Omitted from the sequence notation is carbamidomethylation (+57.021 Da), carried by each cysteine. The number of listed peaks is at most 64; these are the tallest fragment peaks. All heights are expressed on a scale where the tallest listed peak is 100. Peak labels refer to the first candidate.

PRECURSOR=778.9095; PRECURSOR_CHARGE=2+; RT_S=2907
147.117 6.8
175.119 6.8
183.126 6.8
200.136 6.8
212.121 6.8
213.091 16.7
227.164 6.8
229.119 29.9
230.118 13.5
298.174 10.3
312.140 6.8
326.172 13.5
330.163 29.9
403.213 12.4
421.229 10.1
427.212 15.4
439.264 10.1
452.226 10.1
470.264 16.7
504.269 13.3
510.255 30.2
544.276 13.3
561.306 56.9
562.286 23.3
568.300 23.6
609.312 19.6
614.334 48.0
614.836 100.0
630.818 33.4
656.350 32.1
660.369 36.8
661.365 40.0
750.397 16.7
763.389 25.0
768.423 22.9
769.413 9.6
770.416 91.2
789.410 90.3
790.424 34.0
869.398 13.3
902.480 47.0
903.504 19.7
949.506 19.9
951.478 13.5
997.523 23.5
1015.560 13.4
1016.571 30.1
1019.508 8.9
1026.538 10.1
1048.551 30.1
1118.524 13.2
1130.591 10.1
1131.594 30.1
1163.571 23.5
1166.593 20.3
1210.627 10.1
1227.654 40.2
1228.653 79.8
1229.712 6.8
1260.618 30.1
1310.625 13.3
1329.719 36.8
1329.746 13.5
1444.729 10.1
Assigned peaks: 504.269 (y4+), 561.306 (y5+), 660.369 (y6+), 789.410 (y7+), 902.480 (y8+), 1015.560 (y9+), 1130.591 (y10+), 1227.654 (y11+), 614.334 (y11++), 229.119 (b2+), 330.163 (b3+), 427.212 (b4+), 768.423 (b7+), 544.276 (y5-NH3+), 1210.627 (y11-NH3+), 656.350 (y12-NH3++), 750.397 (b7-H2O+), 326.172 (internal-PDL)
Candidates, best first:
#1 LDTPDLLEVGTQQK - 99%
PTMs: none | Molecular formula: C67H113N17O25 | Calculated mass: 1555.8094 Da | Error: -3.1 ppm | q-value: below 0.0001 | Residues whose order the peaks leave open: L1-D2, T11-K14

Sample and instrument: Cleavage enzyme: trypsin.